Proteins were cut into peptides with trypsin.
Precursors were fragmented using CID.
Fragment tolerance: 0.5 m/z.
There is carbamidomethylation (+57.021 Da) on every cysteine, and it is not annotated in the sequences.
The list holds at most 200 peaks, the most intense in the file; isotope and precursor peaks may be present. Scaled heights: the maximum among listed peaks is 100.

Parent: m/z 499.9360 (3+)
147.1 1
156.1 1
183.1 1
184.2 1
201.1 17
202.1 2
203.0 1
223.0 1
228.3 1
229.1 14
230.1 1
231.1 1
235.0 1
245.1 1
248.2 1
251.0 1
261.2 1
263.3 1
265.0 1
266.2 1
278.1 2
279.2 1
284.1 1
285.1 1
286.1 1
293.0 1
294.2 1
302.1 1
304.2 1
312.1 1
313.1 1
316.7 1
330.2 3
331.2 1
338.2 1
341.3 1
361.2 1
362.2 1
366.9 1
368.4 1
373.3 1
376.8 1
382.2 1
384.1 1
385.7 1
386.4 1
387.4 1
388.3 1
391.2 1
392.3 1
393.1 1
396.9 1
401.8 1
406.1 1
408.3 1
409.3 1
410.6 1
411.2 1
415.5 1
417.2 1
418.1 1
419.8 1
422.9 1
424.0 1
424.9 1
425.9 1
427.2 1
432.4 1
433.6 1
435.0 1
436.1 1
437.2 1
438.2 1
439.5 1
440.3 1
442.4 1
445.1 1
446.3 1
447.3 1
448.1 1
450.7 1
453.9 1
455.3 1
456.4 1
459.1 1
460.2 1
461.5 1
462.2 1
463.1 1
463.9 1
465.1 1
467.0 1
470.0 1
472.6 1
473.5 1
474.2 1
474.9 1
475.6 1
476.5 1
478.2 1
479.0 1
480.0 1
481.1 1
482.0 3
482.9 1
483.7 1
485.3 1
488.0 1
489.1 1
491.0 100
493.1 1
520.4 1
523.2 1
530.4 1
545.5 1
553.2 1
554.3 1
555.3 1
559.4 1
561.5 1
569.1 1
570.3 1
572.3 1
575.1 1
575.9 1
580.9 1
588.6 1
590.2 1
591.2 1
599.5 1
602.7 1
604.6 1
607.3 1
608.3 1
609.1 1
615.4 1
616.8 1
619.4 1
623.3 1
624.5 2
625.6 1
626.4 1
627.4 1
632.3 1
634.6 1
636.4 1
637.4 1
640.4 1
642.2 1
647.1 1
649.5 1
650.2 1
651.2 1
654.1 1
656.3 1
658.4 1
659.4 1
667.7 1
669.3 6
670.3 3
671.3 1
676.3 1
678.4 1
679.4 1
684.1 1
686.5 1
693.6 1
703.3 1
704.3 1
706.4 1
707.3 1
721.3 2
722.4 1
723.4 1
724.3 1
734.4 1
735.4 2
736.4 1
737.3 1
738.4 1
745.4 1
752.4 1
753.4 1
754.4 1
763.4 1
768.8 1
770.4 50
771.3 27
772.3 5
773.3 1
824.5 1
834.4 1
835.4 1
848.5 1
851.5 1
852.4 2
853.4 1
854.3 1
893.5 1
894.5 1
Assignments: no assignments
Proposed sequence: SYSPSQIGAFVLTK
Conf.: about even, 60%